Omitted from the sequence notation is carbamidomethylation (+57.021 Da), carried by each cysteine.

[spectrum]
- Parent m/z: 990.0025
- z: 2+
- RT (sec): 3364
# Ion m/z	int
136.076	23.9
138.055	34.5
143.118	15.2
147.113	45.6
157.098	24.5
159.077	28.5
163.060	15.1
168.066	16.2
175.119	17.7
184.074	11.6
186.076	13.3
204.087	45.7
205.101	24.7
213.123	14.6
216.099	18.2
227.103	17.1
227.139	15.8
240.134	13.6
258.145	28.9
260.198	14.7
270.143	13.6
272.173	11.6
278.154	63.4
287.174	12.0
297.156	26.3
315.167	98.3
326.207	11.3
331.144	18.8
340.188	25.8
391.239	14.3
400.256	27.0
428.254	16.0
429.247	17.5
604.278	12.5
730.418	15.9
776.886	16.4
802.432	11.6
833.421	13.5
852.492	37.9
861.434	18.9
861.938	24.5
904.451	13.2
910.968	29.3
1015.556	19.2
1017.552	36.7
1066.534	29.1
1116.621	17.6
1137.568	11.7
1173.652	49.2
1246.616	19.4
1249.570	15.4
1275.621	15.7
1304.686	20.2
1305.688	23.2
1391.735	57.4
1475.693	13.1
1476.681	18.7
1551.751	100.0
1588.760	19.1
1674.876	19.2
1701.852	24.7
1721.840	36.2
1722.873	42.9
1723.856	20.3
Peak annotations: {"147.113": "y(1)", "157.098": "VG internal", "159.077": "b(2)", "227.103": "PE internal", "240.134": "b(3)-18", "258.145": "b(3)", "278.154": "y(2)", "287.174": "a(4)", "297.156": "b(4)-18", "315.167": "b(4)", "331.144": "GIC internal", "340.188": "PEL internal", "391.239": "y(3)", "400.256": "a(5)", "428.254": "b(5)", "730.418": "y(6)", "861.434": "y(15)^2+", "861.938": "y(15)^2+ M+1", "910.968": "y(16)^2+", "1017.552": "y(8)", "1116.621": "y(9)", "1173.652": "y(10)", "1304.686": "y(11)", "1305.688": "y(11) M+1", "1391.735": "y(12)", "1475.693": "b(14)", "1551.751": "y(13)", "1588.760": "b(15)", "1701.852": "b(16)"}
Possible peptides:
- SAVGICSMGVMRPELIMK | 0.99
Molecular formula: C83H147N23O24S4
Calculated mass: 1977.9872 Da
Mass error: +1.6 ppm
Matched intensity: 57%
Cleavages seen: 14 of 17
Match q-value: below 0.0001
Observed mass: 1977.990 Da

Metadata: Cleaved with trypsin. The peptide ions were fragmented by HCD.